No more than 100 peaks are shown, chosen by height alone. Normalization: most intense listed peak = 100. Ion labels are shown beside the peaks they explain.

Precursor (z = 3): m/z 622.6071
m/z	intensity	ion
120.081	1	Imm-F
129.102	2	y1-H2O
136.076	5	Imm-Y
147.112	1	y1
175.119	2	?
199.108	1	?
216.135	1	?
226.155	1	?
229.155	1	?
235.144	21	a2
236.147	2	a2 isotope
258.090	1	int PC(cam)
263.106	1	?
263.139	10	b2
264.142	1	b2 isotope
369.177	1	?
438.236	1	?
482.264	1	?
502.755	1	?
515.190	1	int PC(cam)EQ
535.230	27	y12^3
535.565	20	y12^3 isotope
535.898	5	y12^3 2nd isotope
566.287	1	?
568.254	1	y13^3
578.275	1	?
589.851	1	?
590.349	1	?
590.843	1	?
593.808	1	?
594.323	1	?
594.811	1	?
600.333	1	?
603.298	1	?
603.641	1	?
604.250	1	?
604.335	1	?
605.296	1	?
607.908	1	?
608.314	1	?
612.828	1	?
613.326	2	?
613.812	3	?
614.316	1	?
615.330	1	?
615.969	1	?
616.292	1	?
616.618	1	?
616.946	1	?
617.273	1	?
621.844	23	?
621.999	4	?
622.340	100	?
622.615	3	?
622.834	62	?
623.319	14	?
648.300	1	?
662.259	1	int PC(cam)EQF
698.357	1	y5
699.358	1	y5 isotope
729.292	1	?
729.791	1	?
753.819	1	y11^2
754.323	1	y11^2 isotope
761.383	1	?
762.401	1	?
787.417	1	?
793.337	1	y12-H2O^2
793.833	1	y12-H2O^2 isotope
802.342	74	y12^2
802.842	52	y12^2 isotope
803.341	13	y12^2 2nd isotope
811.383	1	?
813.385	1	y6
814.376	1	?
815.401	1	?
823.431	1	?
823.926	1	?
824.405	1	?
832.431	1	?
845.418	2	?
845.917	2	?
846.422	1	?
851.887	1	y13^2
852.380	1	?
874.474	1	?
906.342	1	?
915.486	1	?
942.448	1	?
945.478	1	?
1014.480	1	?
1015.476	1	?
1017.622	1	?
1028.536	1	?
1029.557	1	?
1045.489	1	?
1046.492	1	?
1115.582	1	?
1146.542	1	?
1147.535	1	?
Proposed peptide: YVPC(cam)EQFEDYMKEK (uncertain, 60%); alternatively another sequence or form (uncertain, 40%)
Observed mass: 1864.799 Da

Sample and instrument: Sample conditions: run type: standard. These are HCD spectra. No biological sample was used; the peptides were synthesised.